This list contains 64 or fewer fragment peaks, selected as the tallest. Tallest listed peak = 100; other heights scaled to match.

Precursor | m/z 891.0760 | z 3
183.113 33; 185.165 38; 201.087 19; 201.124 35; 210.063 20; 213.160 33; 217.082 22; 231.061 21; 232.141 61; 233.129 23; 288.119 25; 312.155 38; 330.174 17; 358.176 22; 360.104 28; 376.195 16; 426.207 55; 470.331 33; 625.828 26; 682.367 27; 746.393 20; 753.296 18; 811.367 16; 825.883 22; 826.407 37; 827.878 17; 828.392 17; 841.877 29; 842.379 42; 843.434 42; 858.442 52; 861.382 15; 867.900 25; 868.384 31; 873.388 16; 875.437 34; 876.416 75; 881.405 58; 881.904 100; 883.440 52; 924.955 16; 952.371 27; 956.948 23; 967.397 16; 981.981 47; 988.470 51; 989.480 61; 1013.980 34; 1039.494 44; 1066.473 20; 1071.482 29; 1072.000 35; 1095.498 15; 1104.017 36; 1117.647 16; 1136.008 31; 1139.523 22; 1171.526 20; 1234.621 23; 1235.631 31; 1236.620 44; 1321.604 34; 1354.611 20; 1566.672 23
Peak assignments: 232.141 is y(2) | 376.195 is y(6)(2+) | 625.828 is y(11)(2+) | 682.367 is y(12)(2+) | 746.393 is y(13)(2+) | 826.407 is y(14)(2+) | 883.440 is y(15)(2+) | 956.948 is y(16)(2+) | 1013.980 is y(17)(2+) | 1071.482 is y(18)(2+) | 1136.008 is y(19)(2+) | 1171.526 is y(20)(2+) | 201.124 is b(2) | 924.955 is y(16)-64(2+) | 1039.494 is y(18)-64(2+) | 1139.523 is y(20)-64(2+) | 183.113 is b(2)-18 | 312.155 is b(3)-18 | 288.119 is int SEA
Top candidate: LSEAEDNM[Oxidation]NC[Carbamidomethyl]QLAETVVTFRDGR
Reliability: 0.99
Other candidates: none in contention
Molecular formula: C108H175N33O42S2; Calculated mass: 2670.2014 Da; Explained intensity: 29%; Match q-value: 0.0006; Organism: Caenorhabditis elegans; Precursor neutral mass: 2670.206 Da

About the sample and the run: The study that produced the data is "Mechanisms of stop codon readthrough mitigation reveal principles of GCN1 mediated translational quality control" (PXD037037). Species listed for the study: Caenorhabditis elegans and Homo sapiens. The enzyme used for digestion was trypsin. Tandem mass spectra were obtained on Q Exactive HF by means of HCD fragmentation.